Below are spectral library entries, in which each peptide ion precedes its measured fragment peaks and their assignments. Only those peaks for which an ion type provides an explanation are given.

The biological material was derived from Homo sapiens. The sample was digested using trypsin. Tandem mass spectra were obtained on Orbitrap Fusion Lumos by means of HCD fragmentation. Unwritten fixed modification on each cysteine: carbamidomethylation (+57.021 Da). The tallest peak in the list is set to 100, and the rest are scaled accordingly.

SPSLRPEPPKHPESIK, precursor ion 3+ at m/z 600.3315
```
[573.326 100] = y(5)
[767.407 78] = b(7)
[147.113 57] = y(1)
[604.833 47] = b(11)-H2O++
[1089.608 36] = b(10)
[710.387 31] = y(6)
[571.323 28] = y(15)+++
[516.797 28] = y(9)++
[807.954 28] = y(14)++
[935.535 26] = y(8)
[680.374 23] = int. PSLRPE
[739.412 23] = a(7)
[157.097 23] = a(2)
[355.698 23] = y(6)++
[217.082 22] = int. ES
[189.087 20] = int. ES-CO
[260.198 18] = y(2)
[692.378 18] = y(6)-H2O
[314.135 17] = int. PES
[185.092 16] = b(2)
[227.104 16] = int. PE
[432.736 16] = b(8)++
[347.230 14] = y(3)
[323.208 14] = int. PPK
[826.940 13] = b(15)++
[226.156 11] = int. PK
```
Confidence: 99%